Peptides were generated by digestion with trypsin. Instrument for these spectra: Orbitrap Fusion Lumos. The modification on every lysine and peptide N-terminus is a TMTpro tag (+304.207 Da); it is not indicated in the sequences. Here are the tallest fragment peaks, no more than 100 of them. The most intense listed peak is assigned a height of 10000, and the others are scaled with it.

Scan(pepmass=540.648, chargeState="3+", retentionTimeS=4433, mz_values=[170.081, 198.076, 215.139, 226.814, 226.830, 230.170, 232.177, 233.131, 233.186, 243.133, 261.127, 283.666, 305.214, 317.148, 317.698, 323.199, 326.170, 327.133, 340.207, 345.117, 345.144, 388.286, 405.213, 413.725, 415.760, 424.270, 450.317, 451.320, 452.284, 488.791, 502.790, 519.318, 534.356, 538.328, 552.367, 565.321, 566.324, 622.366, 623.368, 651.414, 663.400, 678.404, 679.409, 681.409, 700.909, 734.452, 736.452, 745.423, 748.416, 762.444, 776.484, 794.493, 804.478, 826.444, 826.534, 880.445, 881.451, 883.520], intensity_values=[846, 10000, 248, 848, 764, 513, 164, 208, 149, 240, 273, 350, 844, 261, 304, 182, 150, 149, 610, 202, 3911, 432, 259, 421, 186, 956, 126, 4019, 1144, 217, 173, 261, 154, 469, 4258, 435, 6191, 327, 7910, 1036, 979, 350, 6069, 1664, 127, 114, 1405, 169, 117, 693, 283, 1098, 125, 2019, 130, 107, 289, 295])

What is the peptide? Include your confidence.
FNLM(+15.99)LETK
Reliability: 99%

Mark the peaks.
566.324 is b_2 | 679.409 is b_3 | 552.367 is y_2 | 451.320 is y_1 | 826.444 is b_4 | 681.409 is y_3 | 452.284 is b_1 | 794.493 is y_4 | 651.414 is a_3 | 663.400 is y_3-H2O | 305.214 is cleaved tag | 762.444 is b_4-CH4SO | 538.328 is a_2 | 776.484 is y_4-H2O | 261.127 is internal-LM(+15.99) | 519.318 is precursor-CH4SO³⁺ | 215.139 is internal-LE-CO | 243.133 is internal-LE | 233.131 is internal-LM(+15.99)-CO | 534.356 is y_2-H2O

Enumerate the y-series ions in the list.
y1, y2, y3 and y4.